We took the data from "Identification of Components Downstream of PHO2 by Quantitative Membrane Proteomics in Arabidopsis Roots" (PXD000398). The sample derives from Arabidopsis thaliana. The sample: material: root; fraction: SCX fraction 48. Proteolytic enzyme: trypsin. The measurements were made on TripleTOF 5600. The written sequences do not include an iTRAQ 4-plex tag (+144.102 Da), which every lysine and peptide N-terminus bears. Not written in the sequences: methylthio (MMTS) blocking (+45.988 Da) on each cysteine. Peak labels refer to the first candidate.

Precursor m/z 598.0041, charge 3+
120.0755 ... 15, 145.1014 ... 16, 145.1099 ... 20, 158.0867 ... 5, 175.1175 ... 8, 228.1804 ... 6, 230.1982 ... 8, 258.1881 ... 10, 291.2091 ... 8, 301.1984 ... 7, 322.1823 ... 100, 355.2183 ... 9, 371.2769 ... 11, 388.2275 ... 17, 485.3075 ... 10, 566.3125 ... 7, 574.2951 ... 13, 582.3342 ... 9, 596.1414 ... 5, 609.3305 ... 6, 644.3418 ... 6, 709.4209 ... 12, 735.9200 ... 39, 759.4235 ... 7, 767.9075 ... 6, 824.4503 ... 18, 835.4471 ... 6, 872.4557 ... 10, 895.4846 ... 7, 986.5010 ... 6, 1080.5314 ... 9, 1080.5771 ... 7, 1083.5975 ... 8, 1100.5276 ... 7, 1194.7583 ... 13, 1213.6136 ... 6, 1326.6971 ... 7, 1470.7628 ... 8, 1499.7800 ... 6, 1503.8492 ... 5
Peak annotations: 175.1175 (y1); 322.1823 (y2); 709.4209 (y4); 355.2183 (y4++); 824.4503 (y5); 895.4846 (y6); 1080.5771 (y8); 767.9075 (y12++); 371.2769 (b2); 1083.5975 (b9); 735.9200 (b11++); 582.3342 (b4-NH3); 230.1982 (a1); 574.2951 (int(ADKD)); 145.1099 (cleaved tag)
Leading candidate: LLNNLGQADKDFR, 0.99
Error: +1.2 ppm; Intensity explained: 56%; Bonds covered: 8 of 12; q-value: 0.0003; Measured neutral mass: 1790.990 Da; Order not fixed by the main ion series: N3-L5, G6-Q7, K10-D11